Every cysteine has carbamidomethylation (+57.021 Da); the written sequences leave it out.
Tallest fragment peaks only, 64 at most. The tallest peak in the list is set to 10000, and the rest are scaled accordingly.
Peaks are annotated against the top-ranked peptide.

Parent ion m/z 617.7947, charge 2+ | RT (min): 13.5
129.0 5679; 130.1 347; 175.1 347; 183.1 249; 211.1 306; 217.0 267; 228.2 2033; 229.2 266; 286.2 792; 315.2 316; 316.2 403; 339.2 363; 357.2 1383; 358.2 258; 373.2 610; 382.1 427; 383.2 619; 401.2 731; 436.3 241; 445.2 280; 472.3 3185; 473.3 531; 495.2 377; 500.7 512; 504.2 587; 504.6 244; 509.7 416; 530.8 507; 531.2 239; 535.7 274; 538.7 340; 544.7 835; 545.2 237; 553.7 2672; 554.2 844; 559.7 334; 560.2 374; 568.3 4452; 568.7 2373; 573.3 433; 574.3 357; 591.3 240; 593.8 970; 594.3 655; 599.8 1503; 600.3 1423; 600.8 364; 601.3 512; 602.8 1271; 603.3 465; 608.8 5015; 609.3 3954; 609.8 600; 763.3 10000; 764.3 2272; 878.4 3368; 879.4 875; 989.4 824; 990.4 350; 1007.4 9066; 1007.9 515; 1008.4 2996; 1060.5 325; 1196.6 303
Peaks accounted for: 175.1 y1 +R, 764.3 y6, 878.4 y7 +N, 1007.4 y8 +E, 504.2 y8 2+, 568.3 y9 2+ +Q, 228.2 b2 +VQ, 989.4 b8, 1060.5 b9 +A, 472.3 y4-NH3, 211.1 b2-NH3, 339.2 b3-H2O, 357.2 b3 or y3-NH3, 608.8 parent-H2O 2+, 473.3 y4-NH3 iso1, 879.4 y7 iso1
Proposed peptide: VQENQM[Oxidation]DKAR
Estimated confidence: 98%
PTMs: oxidation on M6; Backbone bonds with an ion: 6 of 9; Source protein: Secretogranin-1 (CHGB, P05060); Position in protein: 448-457; Species: Homo sapiens; Precursor neutral mass: 1233.575 Da; Order not fixed by the main ion series: Q5-K8

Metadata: The biological source of the sample is Homo sapiens. Protein cleavage by trypsin. Acquisition: HCD on Orbitrap Fusion Lumos. Low-resolution MS/MS; allow 0.5 m/z on fragment masses.